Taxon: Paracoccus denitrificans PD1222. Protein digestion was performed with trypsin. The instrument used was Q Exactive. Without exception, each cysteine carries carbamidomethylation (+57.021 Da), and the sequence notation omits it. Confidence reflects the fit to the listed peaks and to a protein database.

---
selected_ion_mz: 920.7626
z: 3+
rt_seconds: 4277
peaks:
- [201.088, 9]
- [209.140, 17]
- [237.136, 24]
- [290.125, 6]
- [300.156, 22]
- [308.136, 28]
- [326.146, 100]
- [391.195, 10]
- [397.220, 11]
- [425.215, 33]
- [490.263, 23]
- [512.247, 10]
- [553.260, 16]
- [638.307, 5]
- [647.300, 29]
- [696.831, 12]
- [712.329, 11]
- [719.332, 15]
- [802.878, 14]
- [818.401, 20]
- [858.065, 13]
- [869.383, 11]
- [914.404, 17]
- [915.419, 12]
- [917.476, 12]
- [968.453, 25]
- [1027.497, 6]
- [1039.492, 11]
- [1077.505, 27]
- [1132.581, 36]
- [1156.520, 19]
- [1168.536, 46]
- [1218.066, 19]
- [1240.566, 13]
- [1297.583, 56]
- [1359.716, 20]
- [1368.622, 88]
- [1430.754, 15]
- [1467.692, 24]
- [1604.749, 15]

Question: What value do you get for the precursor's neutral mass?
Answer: The calculation (m/z − 1.00728) × 3 returns 2759.266 Da.

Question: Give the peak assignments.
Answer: y3 +SER = 391.195 | y4 +V = 490.263 | y6 +ND = 719.332 | y7 +V = 818.401 | y8 +V = 917.476 | y9 +C = 1077.505 | y10 +Y = 1240.566 | y11 +G = 1297.583 | y12 +A = 1368.622 | y13 +V = 1467.692 | y14 +H = 1604.749 | y14++ = 802.878 | y21++ = 1168.536 | y22++ +V = 1218.066 | y23+++ +H = 858.065 | b3 +TSH = 326.146 | b4 +V = 425.215 | b5 +S = 512.247 | b7 +EA = 712.329 | b9 +MA = 914.404 | b10 +L = 1027.497 | b12++ +EH = 647.300 | b13++ +V = 696.831 | b3-H2O = 308.136 | a4 = 397.220 | int EA = 201.088 | int HV-CO = 209.140 | int HV = 237.136

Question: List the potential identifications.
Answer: TSHVSEAMALEHVAGYCVVNDVSER
Confidence: 99%
Alternative assignments: nothing close